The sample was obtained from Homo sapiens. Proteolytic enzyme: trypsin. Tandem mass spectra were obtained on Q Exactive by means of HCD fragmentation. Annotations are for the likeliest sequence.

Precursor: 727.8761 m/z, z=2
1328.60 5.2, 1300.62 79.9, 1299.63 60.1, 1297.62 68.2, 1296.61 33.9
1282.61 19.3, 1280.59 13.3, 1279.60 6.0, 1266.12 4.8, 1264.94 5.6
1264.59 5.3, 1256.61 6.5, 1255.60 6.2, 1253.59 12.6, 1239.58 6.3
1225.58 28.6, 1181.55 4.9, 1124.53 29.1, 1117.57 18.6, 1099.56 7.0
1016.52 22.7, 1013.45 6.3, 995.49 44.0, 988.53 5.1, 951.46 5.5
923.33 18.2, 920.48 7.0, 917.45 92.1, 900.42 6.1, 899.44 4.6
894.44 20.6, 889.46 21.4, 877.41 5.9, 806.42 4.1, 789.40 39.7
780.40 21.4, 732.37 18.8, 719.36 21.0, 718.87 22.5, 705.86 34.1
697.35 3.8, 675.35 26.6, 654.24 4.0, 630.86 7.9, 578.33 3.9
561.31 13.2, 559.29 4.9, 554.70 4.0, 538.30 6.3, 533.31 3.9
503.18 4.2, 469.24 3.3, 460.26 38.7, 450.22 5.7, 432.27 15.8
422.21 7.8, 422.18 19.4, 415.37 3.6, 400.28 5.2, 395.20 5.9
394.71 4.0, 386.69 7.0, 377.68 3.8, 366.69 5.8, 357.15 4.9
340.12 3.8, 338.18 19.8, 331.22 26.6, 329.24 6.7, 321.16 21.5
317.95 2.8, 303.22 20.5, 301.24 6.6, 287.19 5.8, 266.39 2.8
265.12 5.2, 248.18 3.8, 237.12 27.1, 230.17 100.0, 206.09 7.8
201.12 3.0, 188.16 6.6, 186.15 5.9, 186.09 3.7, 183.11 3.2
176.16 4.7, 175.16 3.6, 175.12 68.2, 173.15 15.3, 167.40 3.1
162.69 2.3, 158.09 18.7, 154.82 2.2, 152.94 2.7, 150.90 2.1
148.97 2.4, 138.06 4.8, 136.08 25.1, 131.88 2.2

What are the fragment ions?
136.08  immonium Y
158.09  y1-NH3
175.12  y1
183.11  int VT-H2O
186.09  int GQ
201.12  int VT
230.17  tag ion
237.12  int TY-CO
265.12  int TY
303.22  a1
321.16  y2-NH3
331.22  b1
338.18  y2
357.15  int NGGQ
422.21  y3-NH3
432.27  a2
460.26  b2
533.31  a3
538.30  y4
561.31  b3
675.35  b4
718.87  precursor-H2O^2
719.36  precursor-NH3^2
732.37  b5
780.40  y7
789.40  b6
877.41  y8-NH3
889.46  a7
894.44  y8
899.44  b7-H2O
900.42  b7-NH3
917.45  b7
988.53  a8
995.49  y9
1016.52  b8
1099.56  b9-H2O
1117.57  b9
1124.53  y10

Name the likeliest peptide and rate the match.
(tmt)-TETNGGQVTYR
Est. probability: 99%

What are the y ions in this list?
y1, y2, y4, y7, y8, y9 and y10.